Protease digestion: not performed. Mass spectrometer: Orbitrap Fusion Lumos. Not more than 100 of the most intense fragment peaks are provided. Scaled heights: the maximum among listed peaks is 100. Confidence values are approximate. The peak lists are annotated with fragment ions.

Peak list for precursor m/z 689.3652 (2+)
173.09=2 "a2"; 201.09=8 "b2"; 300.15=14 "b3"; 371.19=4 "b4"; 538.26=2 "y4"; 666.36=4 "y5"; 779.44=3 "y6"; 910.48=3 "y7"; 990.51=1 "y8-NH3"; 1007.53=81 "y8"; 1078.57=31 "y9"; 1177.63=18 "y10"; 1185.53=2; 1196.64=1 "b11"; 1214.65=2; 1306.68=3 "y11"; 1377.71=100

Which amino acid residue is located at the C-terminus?
Residue: tyrosine (Y).

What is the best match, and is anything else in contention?
1. AEVAPMLKAREY	near certain

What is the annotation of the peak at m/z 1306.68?
The signal at m/z 1306.68 is annotated y11: the last 11 residues (EVAPMLKAREY), charge 1+.

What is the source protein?
Kelch-like protein 21 (KLHL21, Q9UJP4), residues 363 to 374.

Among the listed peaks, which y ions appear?
y4, y5, y6, y7, y8, y9, y10 and y11.